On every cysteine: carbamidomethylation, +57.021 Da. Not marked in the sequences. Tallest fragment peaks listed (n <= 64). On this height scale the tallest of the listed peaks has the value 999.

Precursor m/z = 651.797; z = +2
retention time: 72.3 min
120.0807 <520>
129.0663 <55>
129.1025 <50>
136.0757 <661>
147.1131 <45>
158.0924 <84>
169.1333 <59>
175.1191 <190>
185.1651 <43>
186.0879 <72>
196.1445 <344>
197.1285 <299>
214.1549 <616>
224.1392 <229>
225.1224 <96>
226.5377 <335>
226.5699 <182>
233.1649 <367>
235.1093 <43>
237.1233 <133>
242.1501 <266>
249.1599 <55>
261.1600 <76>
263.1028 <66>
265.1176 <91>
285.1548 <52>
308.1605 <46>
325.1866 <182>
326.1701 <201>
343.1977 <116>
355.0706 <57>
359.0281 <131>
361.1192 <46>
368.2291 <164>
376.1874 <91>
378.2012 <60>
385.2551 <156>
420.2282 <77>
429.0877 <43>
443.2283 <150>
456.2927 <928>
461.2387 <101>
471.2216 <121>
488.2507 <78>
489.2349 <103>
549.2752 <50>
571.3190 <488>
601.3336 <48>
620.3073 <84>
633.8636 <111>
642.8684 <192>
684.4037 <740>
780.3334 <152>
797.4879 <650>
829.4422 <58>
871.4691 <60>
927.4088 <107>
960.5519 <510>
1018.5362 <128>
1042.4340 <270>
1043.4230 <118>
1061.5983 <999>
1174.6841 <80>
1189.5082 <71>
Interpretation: LFDFCAECLK
Confidence: 90%
Also possible: none in contention
Chemical formula: C58H87N13O17S2
Matched intensity: 15%
Bonds covered: 8 of 9
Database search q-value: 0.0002
Protein: Phosphotransferase (FOMPIDRAFT_1023050, S8EAM8)
Fragment annotation: {"147.1131": "y1", "420.2282": "y3", "549.2752": "y4", "620.3073": "y5", "780.3334": "y6", "927.4088": "y7", "1042.4340": "y8", "1189.5082": "y9", "261.1600": "b2", "376.1874": "b3", "129.1025": "y1-H2O", "233.1649": "a2", "120.0807": "immonium F"}
Apparently also in the isolation window: QLTYLIDAPLR/2 at m/z 651.87, with y1 175.1191, b2 242.1501, b3 343.1977, y3 385.2551, y4 456.2927, y5 571.3190, y6 684.4037, y7 797.4879, y8 960.5519, y9 1061.5983, y10 1174.6841

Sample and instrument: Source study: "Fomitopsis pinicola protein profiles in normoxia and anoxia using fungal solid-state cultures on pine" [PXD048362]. Source organism: Fomitopsis pinicola. Digestion enzyme: trypsin. Analysis was carried out on Orbitrap Exploris 480.